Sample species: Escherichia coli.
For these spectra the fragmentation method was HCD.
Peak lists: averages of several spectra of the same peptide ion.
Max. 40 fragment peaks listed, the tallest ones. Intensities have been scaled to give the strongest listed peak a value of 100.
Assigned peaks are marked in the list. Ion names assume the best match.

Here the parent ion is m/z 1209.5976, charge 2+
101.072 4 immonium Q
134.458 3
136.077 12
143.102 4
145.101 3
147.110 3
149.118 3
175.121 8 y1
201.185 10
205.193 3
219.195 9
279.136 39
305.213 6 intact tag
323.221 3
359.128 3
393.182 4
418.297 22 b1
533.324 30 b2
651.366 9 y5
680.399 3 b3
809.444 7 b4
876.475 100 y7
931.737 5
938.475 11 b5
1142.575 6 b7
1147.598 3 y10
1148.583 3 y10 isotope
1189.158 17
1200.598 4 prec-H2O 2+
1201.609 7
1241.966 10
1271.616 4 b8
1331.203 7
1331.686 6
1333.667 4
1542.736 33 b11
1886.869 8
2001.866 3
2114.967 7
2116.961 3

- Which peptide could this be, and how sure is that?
  [+304.2054]-LDFEEGFEGVDPQPLHER
P(correct): 99%
Alternative assignments: nothing close

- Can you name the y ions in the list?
  y1, y5, y7 and y10.

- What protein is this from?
  Bifunctional protein HldE (hldE, P76658), residues 119 to 136.

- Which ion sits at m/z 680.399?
  The peak at m/z 680.399 is b3: the first 3 residues (LDF), charge 1+.

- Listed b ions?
  b1, b2, b3, b4, b5, b7, b8 and b11.